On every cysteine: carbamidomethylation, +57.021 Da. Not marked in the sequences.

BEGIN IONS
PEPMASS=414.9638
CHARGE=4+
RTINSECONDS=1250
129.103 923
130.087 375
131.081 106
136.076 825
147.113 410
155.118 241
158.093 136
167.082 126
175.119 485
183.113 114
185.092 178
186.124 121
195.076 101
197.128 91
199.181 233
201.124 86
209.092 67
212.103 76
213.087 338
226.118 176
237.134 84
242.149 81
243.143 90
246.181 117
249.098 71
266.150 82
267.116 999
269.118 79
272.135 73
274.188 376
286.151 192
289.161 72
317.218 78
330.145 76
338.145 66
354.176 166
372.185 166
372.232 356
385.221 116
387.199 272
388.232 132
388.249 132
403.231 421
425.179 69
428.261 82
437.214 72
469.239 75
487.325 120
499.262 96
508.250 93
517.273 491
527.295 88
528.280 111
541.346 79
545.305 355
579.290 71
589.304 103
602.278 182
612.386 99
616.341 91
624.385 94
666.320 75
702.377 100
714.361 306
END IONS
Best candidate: GGKEPNYSAEHVAAVK [very strong, 99%]
Mods: none | Chemical formula: C72H113N21O24 | Calculated mass: 1655.8267 Da | Error: -0.4 ppm | Share of listed intensity explained: 33% | Backbone bonds with an ion: 9 of 15 | Protein: Phospho-2-dehydro-3-deoxyheptonate aldolase (aroG, B4ESS9) | Neutral mass: 1655.826 Da | Order not fixed by the main ion series: G1-K3, N6-E10
Assigned peaks: 147.113 y1; 246.181 y2; 317.218 y3; 388.249 y4; 487.325 y5; 624.385 y6; 243.143 b3; 372.185 b4; 469.239 b5; 129.103 y1-18; 130.087 y1-17; 226.118 b3-17; 354.176 b4-18; 242.149 int. VAA; 338.145 int. AEH; 425.179 int. SAEH; 437.214 int. AEHV; 136.076 immonium Y

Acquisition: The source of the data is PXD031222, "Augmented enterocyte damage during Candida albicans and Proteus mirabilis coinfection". Species listed for the study: Candida albicans and Proteus mirabilis HI4320. The sample: strain: HI4320; medium: KBM cell culture medium; treatment: none (unconditioned medium); time: 5 h. The digesting enzyme was trypsin. The measurements were made on Q Exactive HF.